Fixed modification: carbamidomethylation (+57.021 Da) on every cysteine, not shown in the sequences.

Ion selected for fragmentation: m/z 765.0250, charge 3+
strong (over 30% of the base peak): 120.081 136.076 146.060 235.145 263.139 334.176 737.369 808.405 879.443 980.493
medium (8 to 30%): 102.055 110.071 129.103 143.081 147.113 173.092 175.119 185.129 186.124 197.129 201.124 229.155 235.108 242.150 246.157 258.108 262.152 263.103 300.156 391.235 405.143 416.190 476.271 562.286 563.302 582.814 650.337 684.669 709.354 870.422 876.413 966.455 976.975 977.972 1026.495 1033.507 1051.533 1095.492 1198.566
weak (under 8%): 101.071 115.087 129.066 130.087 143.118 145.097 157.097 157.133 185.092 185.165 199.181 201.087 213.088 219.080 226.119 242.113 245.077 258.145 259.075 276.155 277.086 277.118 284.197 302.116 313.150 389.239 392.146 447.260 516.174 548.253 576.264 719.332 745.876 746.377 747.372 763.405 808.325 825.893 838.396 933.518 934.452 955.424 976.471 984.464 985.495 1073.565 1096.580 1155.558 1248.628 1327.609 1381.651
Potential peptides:
  YVALDFEQEM(+15.99)ATAASSSSLEK: 0.99
PTMs: oxidation on M10
Molecular formula: C98H153N23O38S
Theoretical neutral mass: 2292.0468 Da
Mass error: +2.8 ppm
Residues the ladder does not order: Y1-V2
Ions assigned: 101.071 is imm Q, 102.055 is imm E, 115.087 is internal AA-28, 120.081 is imm F, 129.103 is y1-18, 130.087 is y1-17, 136.076 is imm Y, 143.081 is internal AA, 145.097 is internal AT-28, 147.113 is y1, 157.133 is internal AL-28, 173.092 is internal AT, 185.129 is internal AL, 201.124 is internal SL, 219.080 is internal M(+15.99)A, 235.108 is internal DF-28, 235.145 is a2, 258.108 is internal EQ, 258.145 is y2-18, 259.075 is internal EM(+15.99)-18, 263.103 is internal DF, 263.139 is b2, 276.155 is y2, 277.086 is internal EM(+15.99), 277.118 is internal FE, 284.197 is internal VAL, 300.156 is internal ALD, 334.176 is b3, 389.239 is y3, 392.146 is internal DFE, 405.143 is internal QEM(+15.99), 447.260 is b4, 476.271 is y4, 562.286 is b5, 563.302 is y5, 650.337 is y6, 709.354 is b6, 719.332 is y14-18^2, 737.369 is y7, 808.405 is y8, 838.396 is b7, 879.443 is y9, 966.455 is b8, 980.493 is y10, 1033.507 is y11-18, 1051.533 is y11, 1095.492 is b9, 1198.566 is y12, 1327.609 is y13

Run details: The biological material was derived from Homo sapiens. Sample conditions: material: stimulated saliva; extract: LysC and trypsin digest; method: nano-LC C18 reversed phase, Q Exactive HF, top12 DDA HCD. MS/MS fragmentation: HCD.